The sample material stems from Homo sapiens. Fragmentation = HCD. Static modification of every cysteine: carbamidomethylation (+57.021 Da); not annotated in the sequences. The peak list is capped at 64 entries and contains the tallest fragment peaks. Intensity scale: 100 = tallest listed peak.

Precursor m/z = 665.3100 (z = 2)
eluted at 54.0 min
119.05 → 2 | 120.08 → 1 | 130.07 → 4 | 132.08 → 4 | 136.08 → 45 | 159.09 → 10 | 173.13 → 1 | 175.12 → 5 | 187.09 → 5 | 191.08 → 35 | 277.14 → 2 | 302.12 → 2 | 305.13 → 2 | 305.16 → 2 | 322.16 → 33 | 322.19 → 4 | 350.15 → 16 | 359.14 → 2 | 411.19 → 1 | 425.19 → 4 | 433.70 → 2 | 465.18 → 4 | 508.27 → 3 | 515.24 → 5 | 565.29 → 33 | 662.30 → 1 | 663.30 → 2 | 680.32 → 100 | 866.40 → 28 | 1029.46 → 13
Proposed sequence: [+43.0058]-EKYWDGWFR
P(correct): 0.99
Modifications: carbamylation on the N-terminus; Elemental formula: C64H80N16O16; Theoretical neutral mass: 1328.5938 Da; Precursor mass error: +8.7 ppm; Bonds covered: 7 of 8; Species: Homo sapiens; Measured neutral mass: 1328.605 Da
Fragment assignments: 120.08: Imm-F; 136.08: Imm-Y; 159.09: Imm-W; 175.12: y1; 302.12: WD internal; 305.16: y2-NH3; 322.16: YW-CO internal; 322.19: y2; 350.15: YW internal; 359.14: WDG internal; 425.19: y6-NH3²⁺; 433.70: y6²⁺; 465.18: YWD internal; 508.27: y3; 515.24: y7²⁺; 565.29: y4; 662.30: y5-H2O; 663.30: y5-NH3; 680.32: y5; 866.40: y6; 1029.46: y7